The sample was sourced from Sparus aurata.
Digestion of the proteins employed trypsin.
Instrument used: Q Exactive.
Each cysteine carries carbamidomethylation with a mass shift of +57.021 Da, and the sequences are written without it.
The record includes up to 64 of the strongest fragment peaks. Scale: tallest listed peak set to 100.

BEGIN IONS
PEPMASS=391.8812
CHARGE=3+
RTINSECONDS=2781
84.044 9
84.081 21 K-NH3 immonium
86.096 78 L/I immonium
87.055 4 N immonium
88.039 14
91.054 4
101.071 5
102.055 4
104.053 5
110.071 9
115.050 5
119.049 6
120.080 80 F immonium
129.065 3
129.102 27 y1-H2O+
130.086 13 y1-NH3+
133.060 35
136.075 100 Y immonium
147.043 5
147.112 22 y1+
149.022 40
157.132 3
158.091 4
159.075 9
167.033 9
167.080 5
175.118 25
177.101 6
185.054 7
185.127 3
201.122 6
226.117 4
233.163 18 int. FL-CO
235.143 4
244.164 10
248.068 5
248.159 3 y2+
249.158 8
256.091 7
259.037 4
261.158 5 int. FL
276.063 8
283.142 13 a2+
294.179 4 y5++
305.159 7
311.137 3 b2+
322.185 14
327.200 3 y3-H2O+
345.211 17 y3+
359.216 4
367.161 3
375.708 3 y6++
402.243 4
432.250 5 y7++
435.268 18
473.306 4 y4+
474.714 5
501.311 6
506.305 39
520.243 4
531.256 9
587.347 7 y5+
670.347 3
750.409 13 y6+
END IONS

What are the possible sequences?
YFLYNKPTK
Confidence in the match: near certain

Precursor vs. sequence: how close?
Theory gives m/z 391.8816; the error is then -1.0 ppm.

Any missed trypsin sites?
Zero.

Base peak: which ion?
That peak, m/z 136.075, is Y immonium: the immonium ion of tyrosine.

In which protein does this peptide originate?
Globoside alpha-1,3-N-acetylgalactosaminyltransferase 1-like (LOC115580400, A0A671YBV5), residues 328 to 336.